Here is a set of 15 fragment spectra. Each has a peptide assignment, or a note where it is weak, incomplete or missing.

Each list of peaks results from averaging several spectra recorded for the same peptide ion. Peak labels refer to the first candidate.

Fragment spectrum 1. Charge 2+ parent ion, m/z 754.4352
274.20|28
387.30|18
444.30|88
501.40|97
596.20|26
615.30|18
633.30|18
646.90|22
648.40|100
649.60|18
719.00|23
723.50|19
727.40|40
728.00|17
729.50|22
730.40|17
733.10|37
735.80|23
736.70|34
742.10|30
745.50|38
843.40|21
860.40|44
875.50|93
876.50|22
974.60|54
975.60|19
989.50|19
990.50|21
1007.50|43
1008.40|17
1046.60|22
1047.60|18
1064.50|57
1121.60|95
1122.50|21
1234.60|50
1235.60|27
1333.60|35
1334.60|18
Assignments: 648.40 y6 | 501.40 y5 | 1121.60 y10 | 875.50 y8 | 444.30 y4 | 1064.50 b10 | 974.60 y9 | 1234.60 y11 or b12 | 860.40 b8 | 1007.50 b9 | 745.50 prec-H2O 2+ | 1333.60 b13 | 274.20 y2 or b3 | 1046.60 b10-H2O | 729.50 b7-H2O | 876.50 y8 isotope | 990.50 b9-NH3 | 843.40 b8-NH3 | 1122.50 y10 isotope | 975.60 y9 isotope | 989.50 b9-H2O | 633.30 b6 | 615.30 b6-H2O | 387.30 y3 or b4 | 649.60 y6 isotope | 1334.60 b13 isotope | 1047.60 b10-H2O isotope | 1008.40 b9 isotope
Possible sequences:
* TTAIFVNIFGGIVR, near certain, 99%
Elemental formula: C71H114N18O18
Bond coverage: 7 of 13
Order taken from the database: T1-I4, N7-I8, G11-V13

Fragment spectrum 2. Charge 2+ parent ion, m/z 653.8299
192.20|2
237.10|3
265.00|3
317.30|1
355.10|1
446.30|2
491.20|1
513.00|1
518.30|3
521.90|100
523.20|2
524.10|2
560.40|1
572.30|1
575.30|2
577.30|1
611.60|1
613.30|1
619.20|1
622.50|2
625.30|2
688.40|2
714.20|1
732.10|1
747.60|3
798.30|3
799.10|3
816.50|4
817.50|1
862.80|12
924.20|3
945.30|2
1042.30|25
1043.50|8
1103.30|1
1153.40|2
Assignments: 521.90 y9 2+ | 1042.30 y9 | 1043.50 y9 isotope | 816.50 y7 | 265.00 b2 | 798.30 y7-H2O | 237.10 a2 | 688.40 y6 | 575.30 y5 | 446.30 y4 | 817.50 y7 isotope
Possible sequences:
* YTPEQIEELGK, near certain, 99%
Elemental formula: C58H91N13O21
Bond coverage: 5 of 10
Order taken from the database: Y1-T2, P3-E4, E8-K11

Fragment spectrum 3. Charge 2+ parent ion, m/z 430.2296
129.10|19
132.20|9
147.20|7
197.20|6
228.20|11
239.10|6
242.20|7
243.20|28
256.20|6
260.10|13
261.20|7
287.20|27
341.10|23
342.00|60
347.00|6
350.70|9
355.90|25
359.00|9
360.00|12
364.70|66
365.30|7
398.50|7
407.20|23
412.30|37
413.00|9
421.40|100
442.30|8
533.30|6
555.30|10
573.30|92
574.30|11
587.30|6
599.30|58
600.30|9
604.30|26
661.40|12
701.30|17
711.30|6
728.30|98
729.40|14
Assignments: 421.40 prec-H2O 2+ | 728.30 b7 | 573.30 y5 | 364.70 b7 2+ | 599.30 b6 | 243.20 y2-H2O | 287.20 b3 | 701.30 y6 | 729.40 b7 isotope | 574.30 y5 isotope | 555.30 y5-H2O | 132.20 y1 | 600.30 b6 isotope | 711.30 b7-NH3
Possible sequences:
* TGKPSQEL, very likely, 95%
Elemental formula: C36H62N10O14
Bond coverage: 4 of 7
Order taken from the database: T1-G2, P4-Q6

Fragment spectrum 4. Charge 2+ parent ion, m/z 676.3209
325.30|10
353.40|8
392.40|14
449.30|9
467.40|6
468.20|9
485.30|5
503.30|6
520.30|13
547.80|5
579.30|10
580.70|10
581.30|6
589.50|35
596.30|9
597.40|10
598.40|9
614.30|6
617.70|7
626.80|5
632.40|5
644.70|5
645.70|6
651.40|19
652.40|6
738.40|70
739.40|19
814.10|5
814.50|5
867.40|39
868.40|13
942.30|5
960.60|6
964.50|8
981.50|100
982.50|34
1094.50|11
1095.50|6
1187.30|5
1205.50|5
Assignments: 981.50 y8 | 738.40 y6 | 867.40 y7 | 589.50 y10-H2O 2+ | 982.50 y8 isotope | 651.40 y5 | 739.40 y6 isotope | 392.40 y3 | 520.30 y4 | 868.40 y7 isotope | 1094.50 y9 | 597.40 b6-NH3 | 596.30 b6-H2O | 468.20 b5-NH3 | 353.40 b4-H2O | 964.50 y8-NH3 | 503.30 y4-NH3 | 614.30 b6 | 652.40 y5 isotope | 960.60 b9 | 1095.50 y9 isotope | 467.40 b5-H2O | 814.50 b8-H2O | 626.80 y11 2+ | 1205.50 b11 | 547.80 y9 2+ | 485.30 b5
Possible sequences:
* VGTINESMQNMK, near certain, 99%
Elemental formula: C54H94N16O20S2
Bond coverage: 9 of 11
Order taken from the database: G2-T3, N10-M11

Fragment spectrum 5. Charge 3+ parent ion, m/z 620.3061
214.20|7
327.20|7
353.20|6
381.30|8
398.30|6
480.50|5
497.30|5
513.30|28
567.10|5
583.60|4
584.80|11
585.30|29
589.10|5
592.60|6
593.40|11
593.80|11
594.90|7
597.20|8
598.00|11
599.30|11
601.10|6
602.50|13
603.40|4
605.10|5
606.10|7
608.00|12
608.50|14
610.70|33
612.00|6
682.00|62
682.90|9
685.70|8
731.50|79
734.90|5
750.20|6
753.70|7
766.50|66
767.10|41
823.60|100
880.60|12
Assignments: 823.60 y14 2+ | 731.50 y12 2+ | 682.00 y11 2+ | 767.10 y13 2+ | 610.70 b6 | 880.60 y15 2+ | 593.40 b6-NH3 | 381.30 b4-NH3 | 214.20 b2 | 327.20 b3 | 398.30 b4 | 497.30 b5
Possible sequences:
* VNLAVLDEDHM[+15.9949]M[+15.9949]ALQK, near certain, 99%
Elemental formula: C78H131N21O27S2
Bond coverage: 6 of 15
Order taken from the database: D7-K16

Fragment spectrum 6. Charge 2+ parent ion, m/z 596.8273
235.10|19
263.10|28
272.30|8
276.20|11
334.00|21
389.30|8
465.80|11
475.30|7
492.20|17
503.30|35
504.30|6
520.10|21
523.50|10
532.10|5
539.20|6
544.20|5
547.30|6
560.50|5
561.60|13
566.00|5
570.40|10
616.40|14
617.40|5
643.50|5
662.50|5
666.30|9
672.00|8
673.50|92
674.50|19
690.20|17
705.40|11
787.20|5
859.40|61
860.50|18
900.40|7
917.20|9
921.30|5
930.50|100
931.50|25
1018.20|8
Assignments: 930.50 y8 | 673.50 y6 | 859.40 y7 | 503.30 y4 | 263.10 b2 | 931.50 y8 isotope | 520.10 b4 | 334.00 b3 | 235.10 a2 | 674.50 y6 isotope | 860.50 y7 isotope | 690.20 b6 | 492.20 a4 | 616.40 y5 | 465.80 y8 2+ | 276.20 y2 | 917.20 b8 | 389.30 y3 | 900.40 b8-NH3 | 504.30 y4 isotope | 547.30 y9 2+ | 787.20 b7-NH3 | 617.40 y5 isotope
Possible sequences:
* VYAWGLNITR, near certain, 99%
Elemental formula: C56H85N15O14
Bond coverage: 8 of 9
Order taken from the database: T9-R10

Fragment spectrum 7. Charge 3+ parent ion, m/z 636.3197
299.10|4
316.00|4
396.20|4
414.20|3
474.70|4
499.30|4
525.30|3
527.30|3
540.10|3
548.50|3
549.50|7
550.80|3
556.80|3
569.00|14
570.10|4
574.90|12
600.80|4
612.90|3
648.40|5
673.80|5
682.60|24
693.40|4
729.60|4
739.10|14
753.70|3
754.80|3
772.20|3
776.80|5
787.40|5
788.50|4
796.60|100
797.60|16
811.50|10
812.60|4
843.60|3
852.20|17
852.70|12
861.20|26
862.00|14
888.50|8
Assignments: 796.60 y13 2+ | 861.20 y14 2+ | 682.60 y11 2+ | 852.20 y14-H2O 2+ | 739.10 y12 2+ | 569.00 y9 2+ | 811.50 y6 | 648.40 y5 | 812.60 y6 isotope
Possible sequences:
* WEDLNLSTHYVNFLR, near certain, 99%
Elemental formula: C88H127N23O25
Bond coverage: 7 of 14
Order taken from the database: N5-L6, S7-H9, V11-R15

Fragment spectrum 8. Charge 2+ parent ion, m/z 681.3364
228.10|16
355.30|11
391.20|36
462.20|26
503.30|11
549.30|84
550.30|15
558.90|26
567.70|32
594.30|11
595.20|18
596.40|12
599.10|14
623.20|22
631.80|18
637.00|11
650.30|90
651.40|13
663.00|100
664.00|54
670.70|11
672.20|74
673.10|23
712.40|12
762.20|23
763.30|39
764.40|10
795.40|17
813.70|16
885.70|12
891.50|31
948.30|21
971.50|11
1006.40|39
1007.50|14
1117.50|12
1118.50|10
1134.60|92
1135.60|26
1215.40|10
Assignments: 1134.60 y10 | 650.30 y6 | 549.30 y5 | 672.20 prec-H2O 2+ | 1006.40 y9 | 763.30 y7 | 391.20 y3 | 567.70 y10 2+ | 891.50 y8 | 558.90 y10-H2O 2+ | 462.20 y4 | 1135.60 y10 isotope | 631.80 y11 2+ | 795.40 b7-H2O | 228.10 b2 | 550.30 y5 isotope | 599.10 b5 | 1007.50 y9 isotope | 651.40 y6 isotope | 712.40 b6 | 1117.50 y10-NH3 | 971.50 b9 | 764.40 y7 isotope | 1118.50 y10-NH3 isotope
Possible sequences:
* VQQDQLTSASER, near certain, 99%
Elemental formula: C54H92N18O23
Bond coverage: 9 of 11
Order taken from the database: S10-R12

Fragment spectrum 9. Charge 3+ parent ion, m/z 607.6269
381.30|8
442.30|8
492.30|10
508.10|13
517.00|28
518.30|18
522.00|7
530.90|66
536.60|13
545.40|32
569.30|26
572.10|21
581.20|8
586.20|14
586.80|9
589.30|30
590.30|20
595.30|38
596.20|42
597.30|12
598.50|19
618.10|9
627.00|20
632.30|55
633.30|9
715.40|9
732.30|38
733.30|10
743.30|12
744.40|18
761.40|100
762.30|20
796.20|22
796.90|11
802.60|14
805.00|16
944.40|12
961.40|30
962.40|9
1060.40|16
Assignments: 761.40 y7 | 530.90 b9 2+ | 632.30 y6 | 595.30 b10 2+ | 732.30 b6 | 545.40 y10 2+ | 961.40 b8 | 569.30 b5 | 762.30 y7 isotope | 627.00 y11 2+ | 518.30 y5 | 1060.40 b9 | 805.00 y14 2+ | 802.60 b14 2+ | 743.30 y7-H2O | 733.30 b6 isotope | 715.40 b6-NH3 | 633.30 y6 isotope | 962.40 b8 isotope | 381.30 y7 2+ | 522.00 b9-H2O 2+
Possible sequences:
* VLNELYDNVENGNEAK, very likely, 90%
Elemental formula: C77H121N21O30
Bond coverage: 8 of 15
Order taken from the database: V1-L2, N3-L5, D7-N8, G12-E14, A15-K16

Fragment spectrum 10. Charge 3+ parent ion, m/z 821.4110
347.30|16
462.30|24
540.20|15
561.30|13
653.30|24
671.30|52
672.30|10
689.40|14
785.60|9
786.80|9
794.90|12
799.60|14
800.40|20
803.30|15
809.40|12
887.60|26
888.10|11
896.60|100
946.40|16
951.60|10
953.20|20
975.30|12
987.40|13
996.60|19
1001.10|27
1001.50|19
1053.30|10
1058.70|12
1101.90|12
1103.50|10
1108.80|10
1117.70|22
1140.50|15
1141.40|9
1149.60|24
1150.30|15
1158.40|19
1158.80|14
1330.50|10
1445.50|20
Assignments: 896.60 y15 2+ | 671.30 b6 | 1001.10 b17 2+ | 887.60 b15 2+ or y15-H2O 2+ | 462.30 y4 | 1149.60 b20-H2O 2+ | 653.30 b6-H2O | 1117.70 y19 2+ | 800.40 y7-NH3 | 953.20 y16 2+ | 996.60 y17 2+ | 946.40 y8 | 347.30 y3 | 540.20 b5-H2O | 689.40 y6 | 1158.80 b20 2+ | 561.30 y5 | 1101.90 b19 2+ | 1058.70 b18 2+ | 672.30 b6 isotope | 951.60 b16 2+ | 1053.30 y18 2+
Possible sequences:
* VEELSLPEDYVELEQQVDSLK, near certain, 99%
Elemental formula: C108H172N24O41
Bond coverage: 12 of 20
Order taken from the database: V1-E2, P7-L13, E14-Q15

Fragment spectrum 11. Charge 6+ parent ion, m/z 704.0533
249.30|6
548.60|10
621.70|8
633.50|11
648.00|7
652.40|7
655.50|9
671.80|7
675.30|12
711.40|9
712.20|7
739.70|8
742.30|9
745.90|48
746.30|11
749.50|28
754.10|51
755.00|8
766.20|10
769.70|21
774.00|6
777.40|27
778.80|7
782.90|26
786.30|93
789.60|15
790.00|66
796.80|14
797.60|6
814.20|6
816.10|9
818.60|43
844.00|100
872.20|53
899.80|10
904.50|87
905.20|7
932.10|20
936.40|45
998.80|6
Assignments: 786.30 y7 | 796.80 y22 3+ | 633.50 y12 2+ or b11 2+ | 548.60 y10 2+ | 249.30 a2
Possible sequences:
* YITTQELTEEGIQRLGPTVIRLAELEGLTAHADAVRVR, toss-up, 60%

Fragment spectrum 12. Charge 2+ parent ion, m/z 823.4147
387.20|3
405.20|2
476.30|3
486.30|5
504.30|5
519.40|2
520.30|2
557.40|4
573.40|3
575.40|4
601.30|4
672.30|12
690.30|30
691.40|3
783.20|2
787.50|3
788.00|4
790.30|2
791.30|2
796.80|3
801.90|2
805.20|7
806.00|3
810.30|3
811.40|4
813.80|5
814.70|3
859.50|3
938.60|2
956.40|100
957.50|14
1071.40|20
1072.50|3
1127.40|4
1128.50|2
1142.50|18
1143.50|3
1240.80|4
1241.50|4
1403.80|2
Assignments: 956.40 y9 | 690.30 b7 | 1071.40 y10 | 1142.50 y11 | 957.50 y9 isotope | 672.30 b7-H2O | 486.30 b5-H2O | 504.30 b5 | 575.40 b6 | 1241.50 y12 | 557.40 b6-H2O | 601.30 y5-NH3 | 1240.80 b13 | 1127.40 b12 | 859.50 y8 | 1143.50 y11 isotope | 1072.50 y10 isotope | 787.50 b8 | 387.20 b4-H2O | 691.40 b7 isotope | 476.30 a5 | 938.60 y9-H2O | 519.40 y4 | 405.20 b4 | 1403.80 b14 | 1128.50 b12 isotope
Possible sequences:
* VASFVADPPGSVLYSH, near certain, 99%
Elemental formula: C76H112N18O23
Bond coverage: 8 of 15
Order taken from the database: V1-F4, P9-V12, S15-H16

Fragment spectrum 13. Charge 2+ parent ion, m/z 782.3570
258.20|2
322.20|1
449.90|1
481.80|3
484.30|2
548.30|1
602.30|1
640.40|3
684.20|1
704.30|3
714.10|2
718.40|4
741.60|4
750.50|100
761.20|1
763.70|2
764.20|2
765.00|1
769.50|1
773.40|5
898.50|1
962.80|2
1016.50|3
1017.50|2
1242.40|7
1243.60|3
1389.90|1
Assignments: 1242.40 b12 | 773.40 prec-H2O 2+ | 1243.60 b12 isotope | 704.30 y5 | 1016.50 b10 | 481.80 y7 2+ | 1017.50 b10 isotope | 548.30 y4 | 322.20 y2 | 602.30 b7
Possible sequences:
* VAAASSDEERPEM[+15.9949]R, very likely, 90%
Elemental formula: C61H102N20O26S
Bond coverage: 4 of 13
Order taken from the database: V1-D7, P11-E12, M13-R14

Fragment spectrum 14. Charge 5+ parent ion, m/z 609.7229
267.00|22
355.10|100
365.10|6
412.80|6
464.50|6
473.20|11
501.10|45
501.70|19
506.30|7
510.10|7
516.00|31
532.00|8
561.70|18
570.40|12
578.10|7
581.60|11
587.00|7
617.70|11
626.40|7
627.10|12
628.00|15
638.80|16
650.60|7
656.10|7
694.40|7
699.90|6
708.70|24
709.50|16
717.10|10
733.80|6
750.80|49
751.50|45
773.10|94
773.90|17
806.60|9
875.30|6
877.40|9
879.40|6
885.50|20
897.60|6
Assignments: 773.10 b13 2+ | 750.80 y12 2+ | 501.10 y12 3+ | 516.00 b13 3+ | 708.70 b12 2+ | 885.50 b15 2+ | 570.40 b10 2+ | 627.10 b11 2+ | 473.20 b4-NH3 | 806.60 y13-H2O 2+ | 694.40 y6-H2O | 365.10 a3 | 875.30 y7
Possible sequences:
* VHRPNSPHLTIYEPQLTWYLSSLHR, very likely, 90%
Elemental formula: C140H210N40O37
Bond coverage: 6 of 24
Order taken from the database: V1-T10, P14-Q15, L16-W18, Y19-R25

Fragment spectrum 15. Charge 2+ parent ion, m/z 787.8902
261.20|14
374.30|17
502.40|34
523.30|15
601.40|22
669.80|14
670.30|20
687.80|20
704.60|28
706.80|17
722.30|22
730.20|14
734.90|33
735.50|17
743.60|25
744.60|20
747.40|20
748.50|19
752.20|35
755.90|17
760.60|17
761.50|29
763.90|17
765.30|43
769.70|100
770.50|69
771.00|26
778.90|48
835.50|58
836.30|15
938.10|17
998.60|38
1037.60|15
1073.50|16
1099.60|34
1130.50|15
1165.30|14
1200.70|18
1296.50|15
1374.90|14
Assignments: 835.50 y8 | 778.90 prec-H2O 2+ | 998.60 y9 | 502.40 y5 | 1099.60 y10 | 601.40 y6 | 748.50 y7 | 1200.70 y11 | 374.30 y3 | 1073.50 b10 | 1130.50 b11 | 1374.90 y13 | 261.20 y2
Possible sequences:
* VTSSTTYSM[+15.9949]VGALNK, near certain, 99%
Elemental formula: C66H111N17O25S
Bond coverage: 11 of 14
Order taken from the database: V1-T2, N14-K15

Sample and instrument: The sample comes from Schizosaccharomyces pombe. For these spectra the fragmentation method was CID. Fragment masses are of low resolution, good to about 0.5 m/z.